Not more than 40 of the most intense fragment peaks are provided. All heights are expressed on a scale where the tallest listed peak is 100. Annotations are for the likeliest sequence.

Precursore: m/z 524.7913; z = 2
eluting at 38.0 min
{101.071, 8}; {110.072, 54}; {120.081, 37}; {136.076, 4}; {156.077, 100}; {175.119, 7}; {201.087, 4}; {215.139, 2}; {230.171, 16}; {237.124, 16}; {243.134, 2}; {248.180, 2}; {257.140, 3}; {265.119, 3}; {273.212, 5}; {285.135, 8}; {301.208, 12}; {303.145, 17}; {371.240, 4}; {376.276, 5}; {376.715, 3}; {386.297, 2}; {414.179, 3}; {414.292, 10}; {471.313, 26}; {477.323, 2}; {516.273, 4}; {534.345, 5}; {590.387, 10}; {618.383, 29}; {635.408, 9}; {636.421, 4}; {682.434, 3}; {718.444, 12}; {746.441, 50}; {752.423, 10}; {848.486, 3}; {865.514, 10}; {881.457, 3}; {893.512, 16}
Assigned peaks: 156.077 y1 +H | 303.145 y2 +F | 301.208 b1 +[TMT6plex]-A | 414.292 b2 +L | 471.313 b3 +G | 618.383 b4 +F | 746.441 b5 +Q | 893.512 b6 +F | 285.135 y2-H2O | 414.179 y3-NH3 | 273.212 a1 | 386.297 a2 | 590.387 a4 | 718.444 a5 | 865.514 a6 | 101.071 imm(Q) | 110.072 imm(H) | 120.081 imm(F) | 230.171 whole tag
Candidate sequences:
1. [TMT6plex]-ALGFQFH (very strong)
Modified residues: a TMT 6/10/11-plex tag on the N-terminus
Formula: C48[13C]4H74N11[15N]O11
Mass error: -2.3 ppm
Matched intensity: 81%
From protein: Mitochondrial import inner membrane translocase subunit TIM44 (Timm44, O35857)
Protein's organism: Mus musculus
Precursor neutral mass: 1047.568 Da
Specificity: one end was not made by the enzyme

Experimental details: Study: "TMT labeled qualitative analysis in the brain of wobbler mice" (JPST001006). The biological source of the sample is Mus musculus. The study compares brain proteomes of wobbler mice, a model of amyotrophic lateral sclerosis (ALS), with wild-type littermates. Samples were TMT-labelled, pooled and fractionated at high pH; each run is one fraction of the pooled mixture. Conditions of this sample: material: brain; tmt mix: wobbler and wild type; fraction: 5. Proteins were proteolysed with trypsin. Spectrometer: Q Exactive.